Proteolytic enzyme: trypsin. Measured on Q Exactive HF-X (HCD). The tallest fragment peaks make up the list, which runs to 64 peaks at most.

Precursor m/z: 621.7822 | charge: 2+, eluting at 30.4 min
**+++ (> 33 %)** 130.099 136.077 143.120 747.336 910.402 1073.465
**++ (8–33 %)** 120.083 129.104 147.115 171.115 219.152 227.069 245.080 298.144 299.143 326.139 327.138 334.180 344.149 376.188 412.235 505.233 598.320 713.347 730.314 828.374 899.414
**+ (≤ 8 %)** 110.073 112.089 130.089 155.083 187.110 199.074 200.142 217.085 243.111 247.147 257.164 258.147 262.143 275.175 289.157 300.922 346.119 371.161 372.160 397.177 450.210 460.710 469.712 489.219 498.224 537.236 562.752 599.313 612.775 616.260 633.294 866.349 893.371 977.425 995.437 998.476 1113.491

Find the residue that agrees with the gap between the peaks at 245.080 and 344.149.
The match is valine (V): gap 99.069, residue mass 99.068.

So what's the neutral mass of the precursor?
Using (m/z − 1.00728) × 2, the mass is 1241.550 Da.

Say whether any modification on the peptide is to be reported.
Affirmative: deamidation on N6.

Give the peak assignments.
y1 +K = 147.115; y2 +Q = 275.175; y3 +H = 412.235; y4 +W = 598.320; y5 +N(+0.98) = 713.347; y6 +D = 828.374; y7 +A = 899.414; y7^2+ = 450.210; y8 +V = 998.476; b2 +ED = 245.080; b3 +V = 344.149; y1-18 = 129.104; y1-17 = 130.089; y2-18 = 257.164; y2-17 = 258.147; b2-18 = 227.069; b3-18 = 326.139; b4-18 = 397.177; a2 = 217.085; parent-18^2+ = 612.775; imm H = 110.073

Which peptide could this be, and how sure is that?
EDVADN(+0.98)WHQK 99%

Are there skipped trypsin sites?
No.

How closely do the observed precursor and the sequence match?
By calculation the m/z is 621.7729, which means an error of +14.9 ppm.

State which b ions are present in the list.
b2 and b3.